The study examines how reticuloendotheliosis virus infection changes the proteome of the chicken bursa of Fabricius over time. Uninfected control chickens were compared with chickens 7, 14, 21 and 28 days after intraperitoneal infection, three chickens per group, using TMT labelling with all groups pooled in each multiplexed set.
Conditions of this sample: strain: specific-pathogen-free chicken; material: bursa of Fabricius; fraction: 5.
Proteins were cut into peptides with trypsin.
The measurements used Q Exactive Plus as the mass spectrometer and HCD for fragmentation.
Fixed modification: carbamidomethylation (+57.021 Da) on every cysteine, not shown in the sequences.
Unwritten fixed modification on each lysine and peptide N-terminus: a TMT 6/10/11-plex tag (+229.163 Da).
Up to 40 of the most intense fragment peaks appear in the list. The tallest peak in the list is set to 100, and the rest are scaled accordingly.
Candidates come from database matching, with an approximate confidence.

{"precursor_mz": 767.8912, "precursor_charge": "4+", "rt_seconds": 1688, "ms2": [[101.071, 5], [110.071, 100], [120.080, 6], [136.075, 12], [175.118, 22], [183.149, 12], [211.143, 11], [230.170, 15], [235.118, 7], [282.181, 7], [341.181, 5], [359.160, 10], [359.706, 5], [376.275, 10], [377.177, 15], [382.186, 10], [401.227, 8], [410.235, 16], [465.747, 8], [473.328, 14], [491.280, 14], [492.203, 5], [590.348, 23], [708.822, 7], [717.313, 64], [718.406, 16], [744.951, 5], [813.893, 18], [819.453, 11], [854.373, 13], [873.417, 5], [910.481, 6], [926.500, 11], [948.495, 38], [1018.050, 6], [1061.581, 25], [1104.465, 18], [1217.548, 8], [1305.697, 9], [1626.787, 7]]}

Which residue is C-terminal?
Arginine (R).

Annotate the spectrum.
[(175.118, "y_1 +R"), (377.177, "y_3 +SD"), (492.203, "y_4 +D"), (717.313, "y_6 +PQ"), (359.160, "y_6++"), (854.373, "y_7 +H"), (1104.465, "y_9 +SY"), (1217.548, "y_10 +I"), (708.822, "y_12++ +AQ"), (1626.787, "y_14 +PL"), (813.893, "y_14++"), (491.280, "b_2 +NF"), (590.348, "b_3 +V"), (718.406, "b_4 +Q"), (819.453, "b_5 +T"), (948.495, "b_6 +E"), (1061.581, "b_7 +L"), (1305.697, "b_9 +PF"), (926.500, "b_14++"), (873.417, "y_15-H2O++"), (1018.050, "b_16-NH3++"), (183.149, "LP-CO internal"), (211.143, "LP internal"), (235.118, "HP internal"), (282.181, "PLA internal"), (382.186, "PFH internal"), (410.235, "PLAQ internal"), (101.071, "imm Q"), (110.071, "imm H"), (120.080, "imm F"), (136.075, "imm Y"), (230.170, "intact tag")]

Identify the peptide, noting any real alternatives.
NFVQTELPFHPLAQISYHPQDSDR (prob. 0.99)

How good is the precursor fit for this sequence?
The error is +0.1 ppm relative to the theoretical m/z of 767.8911.

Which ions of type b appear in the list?
b2, b3, b4, b5, b6, b7, b9 and b14.